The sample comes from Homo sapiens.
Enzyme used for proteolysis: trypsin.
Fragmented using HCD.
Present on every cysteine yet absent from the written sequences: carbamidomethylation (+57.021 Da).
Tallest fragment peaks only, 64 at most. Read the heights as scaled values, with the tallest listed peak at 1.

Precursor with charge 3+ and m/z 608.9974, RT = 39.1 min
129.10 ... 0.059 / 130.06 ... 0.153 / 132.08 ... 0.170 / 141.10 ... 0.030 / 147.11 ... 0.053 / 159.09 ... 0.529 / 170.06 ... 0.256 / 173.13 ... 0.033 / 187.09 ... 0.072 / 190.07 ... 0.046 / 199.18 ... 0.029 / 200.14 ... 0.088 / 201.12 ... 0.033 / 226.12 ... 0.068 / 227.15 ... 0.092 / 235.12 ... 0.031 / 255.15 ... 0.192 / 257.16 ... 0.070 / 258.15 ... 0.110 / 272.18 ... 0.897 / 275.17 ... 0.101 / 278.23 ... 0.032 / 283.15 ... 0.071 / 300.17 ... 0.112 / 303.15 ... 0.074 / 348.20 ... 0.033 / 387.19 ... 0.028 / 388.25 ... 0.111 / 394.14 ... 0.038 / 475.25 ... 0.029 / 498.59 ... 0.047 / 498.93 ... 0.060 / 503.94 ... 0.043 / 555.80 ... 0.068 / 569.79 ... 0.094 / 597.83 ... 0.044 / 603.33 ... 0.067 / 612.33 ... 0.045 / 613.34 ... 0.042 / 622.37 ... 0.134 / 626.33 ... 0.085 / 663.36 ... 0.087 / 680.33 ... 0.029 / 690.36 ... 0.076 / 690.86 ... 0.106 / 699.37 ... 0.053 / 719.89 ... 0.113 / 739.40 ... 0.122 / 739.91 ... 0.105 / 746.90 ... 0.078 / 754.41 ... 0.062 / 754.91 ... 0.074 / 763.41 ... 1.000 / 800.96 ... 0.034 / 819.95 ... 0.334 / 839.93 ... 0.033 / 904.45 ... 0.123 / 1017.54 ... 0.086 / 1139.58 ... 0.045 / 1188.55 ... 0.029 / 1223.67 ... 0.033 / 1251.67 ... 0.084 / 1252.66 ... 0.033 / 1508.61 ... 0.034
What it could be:
* WISIMTERSVPHLQK | 99%
Monoisotopic mass: 1823.9716 Da
Precursor mass error: -0.7 ppm
Share of listed intensity explained: 57%
Neutral mass: 1823.970 Da
Order taken from the database: T6-V10, P11-H12
What each peak is:
129.10 ... 0.059 = y1-H2O / 130.06 ... 0.153 = n/a / 132.08 ... 0.170 = n/a / 141.10 ... 0.030 = n/a / 147.11 ... 0.053 = y1 / 159.09 ... 0.529 = immonium W / 170.06 ... 0.256 = n/a / 173.13 ... 0.033 = internal IS-CO / 187.09 ... 0.072 = n/a / 190.07 ... 0.046 = n/a / 199.18 ... 0.029 = n/a / 200.14 ... 0.088 = n/a / 201.12 ... 0.033 = internal IS / 226.12 ... 0.068 = n/a / 227.15 ... 0.092 = n/a / 235.12 ... 0.031 = internal PH / 255.15 ... 0.192 = n/a / 257.16 ... 0.070 = n/a / 258.15 ... 0.110 = y2-NH3 / 272.18 ... 0.897 = a2 / 275.17 ... 0.101 = y2 / 278.23 ... 0.032 = n/a / 283.15 ... 0.071 = n/a / 300.17 ... 0.112 = b2 / 303.15 ... 0.074 = n/a / 348.20 ... 0.033 = internal PHL / 387.19 ... 0.028 = n/a / 388.25 ... 0.111 = y3 / 394.14 ... 0.038 = n/a / 475.25 ... 0.029 = n/a / 498.59 ... 0.047 = n/a / 498.93 ... 0.060 = n/a / 503.94 ... 0.043 = n/a / 555.80 ... 0.068 = n/a / 569.79 ... 0.094 = n/a / 597.83 ... 0.044 = y10 2+ / 603.33 ... 0.067 = precursor-NH3 3+ / 612.33 ... 0.045 = n/a / 613.34 ... 0.042 = n/a / 622.37 ... 0.134 = y5 / 626.33 ... 0.085 = n/a / 663.36 ... 0.087 = y11 2+ / 680.33 ... 0.029 = n/a / 690.36 ... 0.076 = n/a / 690.86 ... 0.106 = n/a / 699.37 ... 0.053 = n/a / 719.89 ... 0.113 = y12 2+ / 739.40 ... 0.122 = n/a / 739.91 ... 0.105 = n/a / 746.90 ... 0.078 = n/a / 754.41 ... 0.062 = y13-H2O 2+ / 754.91 ... 0.074 = y13-H2O 2+ iso1 / 763.41 ... 1.000 = y13 2+ / 800.96 ... 0.034 = n/a / 819.95 ... 0.334 = y14 2+ / 839.93 ... 0.033 = b14 2+ / 904.45 ... 0.123 = n/a / 1017.54 ... 0.086 = n/a / 1139.58 ... 0.045 = n/a / 1188.55 ... 0.029 = n/a / 1223.67 ... 0.033 = n/a / 1251.67 ... 0.084 = n/a / 1252.66 ... 0.033 = n/a / 1508.61 ... 0.034 = n/a